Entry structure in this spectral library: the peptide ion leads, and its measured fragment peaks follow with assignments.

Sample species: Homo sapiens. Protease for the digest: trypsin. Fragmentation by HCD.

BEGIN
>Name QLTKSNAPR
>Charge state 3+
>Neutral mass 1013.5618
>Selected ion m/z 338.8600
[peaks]
102.0556 ... 8%; 121.6398 ... 5%; 129.0661 ... 6%; 129.1024 ... 85%; 136.0620 ... 8%; 136.5897 ... 6% <y2++>; 140.1433 ... 5%; 146.9361 ... 5%
147.1132 ... 7%; 175.1190 ... 40% <y1>; 196.1455 ... 18%; 197.1286 ... 52%; 198.3157 ... 4%; 212.1022 ... 7%; 212.1395 ... 5% <int TK-H2O>; 214.1554 ... 6% <a2>
224.1395 ... 10% <b2-H2O>; 225.1239 ... 6% <b2-NH3>; 230.1496 ... 10% <int TK>; 255.1468 ... 16% <y2-NH3>; 270.6597 ... 10% <b5-H2O++>; 272.1713 ... 65% <y2>; 296.6602 ... 5%; 321.3270 ... 4%
326.1782 ... 6%; 327.1854 ... 10%; 332.8573 ... 100% <parent-H2O+++>; 336.6944 ... 11% <y6++>; 343.2104 ... 36% <y3>; 349.2040 ... 7%; 378.7061 ... 6% <y7-NH3++>; 387.2175 ... 39% <y7++>
440.2238 ... 6% <y4-NH3>; 457.2530 ... 24% <y4>; 463.4578 ... 4%; 527.2630 ... 7% <y5-NH3>; 544.2842 ... 72% <y5>; 547.8270 ... 8%; 655.3394 ... 6% <b6-NH3>; 672.3792 ... 7%
END
Match confidence: firm, 99%